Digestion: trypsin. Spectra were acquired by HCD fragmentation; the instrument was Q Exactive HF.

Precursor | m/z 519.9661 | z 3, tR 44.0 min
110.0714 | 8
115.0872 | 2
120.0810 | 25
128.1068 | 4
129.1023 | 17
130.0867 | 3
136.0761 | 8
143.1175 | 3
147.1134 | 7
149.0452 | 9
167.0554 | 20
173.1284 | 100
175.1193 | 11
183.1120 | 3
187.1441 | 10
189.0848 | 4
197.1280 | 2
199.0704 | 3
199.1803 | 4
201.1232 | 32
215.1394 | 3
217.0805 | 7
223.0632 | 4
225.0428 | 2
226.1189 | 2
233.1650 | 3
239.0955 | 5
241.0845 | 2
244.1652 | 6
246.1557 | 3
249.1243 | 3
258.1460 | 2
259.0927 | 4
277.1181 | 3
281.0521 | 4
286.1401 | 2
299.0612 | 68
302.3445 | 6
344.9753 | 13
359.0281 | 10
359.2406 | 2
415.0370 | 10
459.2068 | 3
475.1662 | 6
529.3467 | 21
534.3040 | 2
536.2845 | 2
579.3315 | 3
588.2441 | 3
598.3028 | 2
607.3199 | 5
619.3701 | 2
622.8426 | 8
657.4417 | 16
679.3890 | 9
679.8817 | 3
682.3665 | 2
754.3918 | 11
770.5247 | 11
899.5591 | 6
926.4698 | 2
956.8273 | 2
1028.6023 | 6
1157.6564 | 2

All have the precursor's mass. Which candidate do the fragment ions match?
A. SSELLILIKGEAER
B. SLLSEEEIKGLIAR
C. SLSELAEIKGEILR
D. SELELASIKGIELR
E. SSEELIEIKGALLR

Result: B, SLLSEEEIKGLIAR. Count of matched b and y ions: 2 for A, 12 for B, 4 for C, 3 for D and 5 for E.

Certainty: 0.99
Labelled peaks: {"175.1193": "y1+ +R", "246.1557": "y2+ +A", "359.2406": "y3+ +I", "529.3467": "y5+ +GL", "657.4417": "y6+ +K", "770.5247": "y7+ +I", "1028.6023": "y9+ +EE", "1157.6564": "y10+ +E", "579.3315": "y10++", "622.8426": "y11++ +S", "679.3890": "y12++ +L", "201.1232": "b2+ +SL", "183.1120": "b2-H2O+", "173.1284": "a2+", "199.0704": "int(SE-H2O)", "217.0805": "int(SE)", "241.0845": "int(EE-H2O)", "259.0927": "int(EE)", "459.2068": "int(LSEE)", "475.1662": "int(SEEE)"}